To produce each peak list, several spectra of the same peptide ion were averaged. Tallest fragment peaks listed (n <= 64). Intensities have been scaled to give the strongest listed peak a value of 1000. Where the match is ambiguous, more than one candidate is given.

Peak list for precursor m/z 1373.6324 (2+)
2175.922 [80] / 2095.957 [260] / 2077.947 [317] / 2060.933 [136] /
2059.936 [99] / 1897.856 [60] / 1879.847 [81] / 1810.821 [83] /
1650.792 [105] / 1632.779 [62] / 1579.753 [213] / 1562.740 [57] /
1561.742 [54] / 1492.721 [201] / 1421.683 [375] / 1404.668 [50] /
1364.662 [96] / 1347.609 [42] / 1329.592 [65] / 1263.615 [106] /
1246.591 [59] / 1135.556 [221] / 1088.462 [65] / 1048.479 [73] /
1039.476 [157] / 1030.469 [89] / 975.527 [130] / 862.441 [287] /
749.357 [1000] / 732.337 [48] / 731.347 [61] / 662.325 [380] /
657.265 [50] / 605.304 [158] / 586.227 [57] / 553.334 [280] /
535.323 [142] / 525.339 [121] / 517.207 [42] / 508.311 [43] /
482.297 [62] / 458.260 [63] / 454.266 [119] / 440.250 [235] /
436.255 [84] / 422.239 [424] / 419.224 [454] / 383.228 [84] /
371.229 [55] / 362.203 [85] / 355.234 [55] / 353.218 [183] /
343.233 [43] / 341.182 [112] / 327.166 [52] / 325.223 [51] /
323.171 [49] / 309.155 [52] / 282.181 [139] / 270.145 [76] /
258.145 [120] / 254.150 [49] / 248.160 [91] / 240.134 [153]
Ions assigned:
- 240.134: b3-H2O
- 248.160: y2
- 258.145: b3
- 343.233: a4
- 353.218: b4-H2O
- 362.203: y3
- 371.229: b4
- 419.224: y4
- 440.250: b5-H2O
- 458.260: b5
- 553.334: b6-H2O
- 605.304: y5
- 662.325: y6
- 731.347: y7-H2O
- 732.337: y7-NH3
- 749.357: y7
- 862.441: y8
- 975.527: y9
- 1039.476: y20-H3PO4(2+)
- 1088.462: y20(2+)
- 1135.556: y10
- 1246.591: y11-NH3
- 1263.615: y11
- 1364.662: y12
- 1404.668: y13-NH3
- 1421.683: y13
- 1492.721: y14
- 1561.742: y15-H2O
- 1562.740: y15-H2O+i
- 1579.753: y15
- 1632.779: y16-H2O
- 1650.792: y16
- 1810.821: y17
- 1879.847: y18-H2O
- 1897.856: y18
- 2077.947: y20-H3PO4
- 2175.922: y20
Likeliest peptide: VASISLPT[Phospho]SC[Carbamidomethyl]ASAGTQC[Carbamidomethyl]LISGWGNTK [toss-up, 60%] or VASISLPTS[Phospho]C[Carbamidomethyl]ASAGTQC[Carbamidomethyl]LISGWGNTK [long shot, 30%]

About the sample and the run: Sample origin: Escherichia coli. The technique used to fragment the peptides was HCD.